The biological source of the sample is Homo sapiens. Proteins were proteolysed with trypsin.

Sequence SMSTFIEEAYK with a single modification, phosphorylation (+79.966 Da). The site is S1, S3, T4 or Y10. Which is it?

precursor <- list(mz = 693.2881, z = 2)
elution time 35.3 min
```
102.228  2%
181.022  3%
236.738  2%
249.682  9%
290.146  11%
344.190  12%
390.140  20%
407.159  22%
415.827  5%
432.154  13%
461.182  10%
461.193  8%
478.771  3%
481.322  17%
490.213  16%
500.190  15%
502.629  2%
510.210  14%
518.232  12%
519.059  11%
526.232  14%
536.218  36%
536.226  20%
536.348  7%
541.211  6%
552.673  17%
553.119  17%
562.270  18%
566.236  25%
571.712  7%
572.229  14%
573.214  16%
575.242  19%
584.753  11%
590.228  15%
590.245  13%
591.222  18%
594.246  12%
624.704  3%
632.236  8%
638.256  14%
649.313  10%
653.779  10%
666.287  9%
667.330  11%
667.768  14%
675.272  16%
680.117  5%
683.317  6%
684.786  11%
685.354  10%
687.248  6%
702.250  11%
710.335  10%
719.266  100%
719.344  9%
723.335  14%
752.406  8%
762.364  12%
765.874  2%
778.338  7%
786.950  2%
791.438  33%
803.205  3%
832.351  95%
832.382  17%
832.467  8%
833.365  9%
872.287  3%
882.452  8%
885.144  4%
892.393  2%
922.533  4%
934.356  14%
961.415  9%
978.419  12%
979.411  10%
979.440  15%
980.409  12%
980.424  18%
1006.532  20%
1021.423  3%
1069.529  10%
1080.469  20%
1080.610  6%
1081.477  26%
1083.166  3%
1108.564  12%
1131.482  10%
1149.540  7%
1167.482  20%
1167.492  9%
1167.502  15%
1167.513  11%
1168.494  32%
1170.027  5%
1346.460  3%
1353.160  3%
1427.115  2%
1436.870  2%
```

Take b4 at 407.159, y5 at 719.266 and y6 at 832.351: this evidence fits Y10 and not T4. Take b4 at 407.159, y5 at 719.266 and y6 at 832.351: this evidence fits Y10 and not S3. Placement on Y10 fits b4 at 407.159, y5 at 719.266 and y6 at 832.351; placement on S1 does not. The answer is Y10, corresponding to SMSTFIEEAY[+79.9663]K.

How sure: very strong
Marked peaks:
m/z 719.266: y5
m/z 832.351: y6
m/z 536.218: b5-H2O
m/z 1081.477: y8+i
m/z 407.159: b4
m/z 1080.469: y8
m/z 390.140: y2
m/z 575.242: y9-H2O²⁺
m/z 490.213: y7²⁺
m/z 590.228: y4
m/z 978.419: b9-H2O
m/z 684.786: precursor-NH3²⁺
m/z 702.250: y5-NH3
m/z 461.182: y3
m/z 649.313: b6-H2O
m/z 979.411: y7
m/z 961.415: y7-H2O
m/z 1167.492: y9
m/z 778.338: b7-H2O